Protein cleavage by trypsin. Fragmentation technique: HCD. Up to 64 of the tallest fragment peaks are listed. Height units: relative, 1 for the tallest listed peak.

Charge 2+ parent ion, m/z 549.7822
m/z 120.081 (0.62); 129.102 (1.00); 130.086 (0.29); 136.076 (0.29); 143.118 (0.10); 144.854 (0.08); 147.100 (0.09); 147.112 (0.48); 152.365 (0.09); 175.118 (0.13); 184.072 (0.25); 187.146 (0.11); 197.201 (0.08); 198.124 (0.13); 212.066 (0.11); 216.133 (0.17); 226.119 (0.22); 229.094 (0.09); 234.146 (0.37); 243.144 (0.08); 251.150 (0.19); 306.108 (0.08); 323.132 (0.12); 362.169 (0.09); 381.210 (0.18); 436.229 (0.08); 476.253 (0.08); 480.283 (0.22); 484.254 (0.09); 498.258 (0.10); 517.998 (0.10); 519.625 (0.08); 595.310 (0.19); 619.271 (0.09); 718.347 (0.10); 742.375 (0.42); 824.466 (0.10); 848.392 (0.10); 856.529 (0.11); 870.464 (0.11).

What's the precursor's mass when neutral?
The m/z less the proton mass (1.00728), all multiplied by 2, is 1097.550 Da.

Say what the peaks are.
[(147.112, "y1 +K"), (234.146, "y2 +S"), (381.210, "y3 +F"), (480.283, "y4 +V"), (595.310, "y5 +D"), (742.375, "y6 +F"), (870.464, "y7 +K"), (229.094, "b2 +NN"), (718.347, "b6"), (129.102, "y1-H2O"), (130.086, "y1-NH3"), (216.133, "y2-H2O"), (484.254, "y8-NH3++"), (212.066, "b2-NH3"), (848.392, "b7-NH3"), (243.144, "int NK"), (362.169, "int FDV"), (120.081, "immonium F")]

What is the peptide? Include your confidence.
NNKFDVFSK
Estimated confidence: confident, 99%

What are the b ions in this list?
b2 and b6.

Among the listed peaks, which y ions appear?
y1, y2, y3, y4, y5, y6 and y7.

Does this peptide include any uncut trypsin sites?
1, on the C-terminal side of K3.

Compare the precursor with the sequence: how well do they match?
Since the calculated m/z is 549.7826, the error works out to -0.6 ppm.